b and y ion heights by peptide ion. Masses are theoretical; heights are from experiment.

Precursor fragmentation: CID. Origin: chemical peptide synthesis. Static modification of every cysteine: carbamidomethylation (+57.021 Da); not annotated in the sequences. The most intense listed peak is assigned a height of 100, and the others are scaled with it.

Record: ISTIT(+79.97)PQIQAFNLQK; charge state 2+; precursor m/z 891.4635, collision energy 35
275.171 3 y2
302.171 5 b3
388.255 4 y3
415.255 3 b4
424.735 7 y7++
481.277 3 y8++
502.298 18 y4
545.306 2 y9++
593.833 11 y10++
596.269 6 b5
649.367 19 y5
684.340 8 y11++
693.322 2 b6
720.404 25 y6
740.882 9 y12++
791.405 18 y13++
821.380 7 b7
834.921 7 y14++
848.462 47 y7
934.465 3 b8
961.547 12 y8
1062.523 5 b9
1089.605 5 y9
1133.560 4 b10
1186.658 100 y10
1280.629 4 b11
1367.672 19 y11
1394.672 3 b12
1480.756 3 y12
1507.756 2 b13
1581.804 2 y13
1635.814 5 b14

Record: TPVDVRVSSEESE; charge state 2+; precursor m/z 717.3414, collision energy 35
235.092 17 y2
298.176 12 b3
364.135 7 y3
413.203 28 b4
427.740 1 b8++
471.256 3 b9++
493.178 7 y4
512.271 8 b5
535.777 17 b10++
580.210 24 y5
600.299 100 b11++
618.291 10 y11++
643.815 87 b12++
667.242 66 y6
668.373 35 b6
766.310 16 y7
767.441 42 b7
854.473 61 b8
922.411 35 y8
941.505 22 b9
1021.480 44 y9
1070.548 51 b10
1136.507 52 y10
1199.590 63 b11
1235.575 22 y11
1286.622 9 b12
1332.628 2 y12

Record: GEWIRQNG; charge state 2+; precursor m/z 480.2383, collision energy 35
187.071 15 b2
190.082 4 y2
318.141 5 y3
373.151 20 b3
385.701 4 b6++
387.206 100 y6++
442.722 31 b7++
451.728 5 y7++
474.242 36 y4
486.235 2 b4
587.326 38 y5
642.336 11 b5
770.394 11 b6
773.405 24 y6

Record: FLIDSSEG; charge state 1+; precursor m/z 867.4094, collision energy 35
261.160 3 b2
292.114 1 y3
374.244 5 b3
379.146 2 y4
489.271 27 b4
494.173 17 y5
576.303 29 b5
607.257 27 y6
663.335 42 b6
720.341 2 y7
792.377 100 b7

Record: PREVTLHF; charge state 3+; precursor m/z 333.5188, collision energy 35
127.584 1 b2++
166.086 72 y1
192.106 28 b3++
208.618 1 y3++
241.640 39 b4++
254.161 20 b2
259.142 26 y4++
292.164 22 b5++
303.145 23 y2
308.676 1 y5++
348.706 1 b6++
373.198 1 y6++
383.204 45 b3
416.229 49 y3
417.235 100 b7++
451.248 32 y7++
482.272 32 b4
517.277 84 y4
583.320 5 b5
616.345 4 y5
696.404 19 b6

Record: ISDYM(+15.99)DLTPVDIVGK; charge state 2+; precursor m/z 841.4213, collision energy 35
303.203 7 y3
316.150 2 b3
416.287 4 y4
479.214 2 b4
531.314 11 y5
602.318 2 y11++
626.249 7 b5
683.850 8 y12++
727.435 100 y7
741.276 20 b6
784.879 5 y14++
828.483 61 y8
854.360 9 b7
941.567 13 y9
955.408 18 b8
1056.594 27 y10
1151.529 5 b10
1203.629 16 y11
1266.556 5 b11
1366.692 5 y12
1379.640 8 b12
1478.708 14 b13
1481.719 2 y13
1535.730 2 b14

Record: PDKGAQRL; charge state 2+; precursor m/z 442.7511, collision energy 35
213.087 14 b2
244.153 6 y4++
288.203 3 y2
336.711 73 y6++
341.182 17 b3
377.204 30 b7++
394.225 27 y7++
398.203 5 b4
416.262 10 y3
469.241 3 b5
487.299 13 y4
544.320 100 y5
597.299 1 b6
672.415 30 y6
787.442 10 y7